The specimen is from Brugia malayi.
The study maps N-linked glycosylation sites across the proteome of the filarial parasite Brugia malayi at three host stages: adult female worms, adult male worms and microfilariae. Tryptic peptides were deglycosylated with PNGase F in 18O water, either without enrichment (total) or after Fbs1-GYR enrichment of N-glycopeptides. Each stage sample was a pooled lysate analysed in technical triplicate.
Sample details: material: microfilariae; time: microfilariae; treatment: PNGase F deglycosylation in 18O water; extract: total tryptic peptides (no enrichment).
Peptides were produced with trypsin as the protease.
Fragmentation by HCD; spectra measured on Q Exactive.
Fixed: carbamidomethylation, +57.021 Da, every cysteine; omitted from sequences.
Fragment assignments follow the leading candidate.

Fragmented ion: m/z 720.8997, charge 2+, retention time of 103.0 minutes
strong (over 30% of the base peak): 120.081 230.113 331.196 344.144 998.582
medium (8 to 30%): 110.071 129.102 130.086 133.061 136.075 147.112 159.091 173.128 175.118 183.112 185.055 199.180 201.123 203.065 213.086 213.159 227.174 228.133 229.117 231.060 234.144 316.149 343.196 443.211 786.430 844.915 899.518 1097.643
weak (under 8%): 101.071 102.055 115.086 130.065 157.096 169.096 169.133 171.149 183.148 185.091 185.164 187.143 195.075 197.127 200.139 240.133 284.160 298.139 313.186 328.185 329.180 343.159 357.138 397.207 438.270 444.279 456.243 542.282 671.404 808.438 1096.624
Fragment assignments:
* 147.112 = y1 +K
* 234.144 = y2 +S
* 331.196 = y3 +P
* 444.279 = y4 +L
* 671.404 = y6 +LN
* 786.430 = y7 +D
* 899.518 = y8 +L
* 998.582 = y9 +V
* 1097.643 = y10 +V
* 231.060 = b2 +DD
* 344.144 = b3 +L
* 443.211 = b4 +V
* 542.282 = b5 +V
* 129.102 = y1-18
* 130.086 = y1-17
* 313.186 = y3-18
* 203.065 = a2
* 316.149 = a3
* 328.185 = int. DLV
* 343.159 = int. DLN
* 438.270 = int. LNLP
* 456.243 = int. LDLN
Match: DDLVVLDLNLPSK
Assignment confidence: near certain
PTMs: none
Chemical formula: C64H109N15O22
Matched intensity: 41%
Backbone bonds with an ion: 10 of 12
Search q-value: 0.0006
Protein match: very-long-chain enoyl-CoA reductase (Bma-art-1, A0A0K0J501)
Residues: 61-73
Taxon: Brugia malayi
Observed mass: 1439.785 Da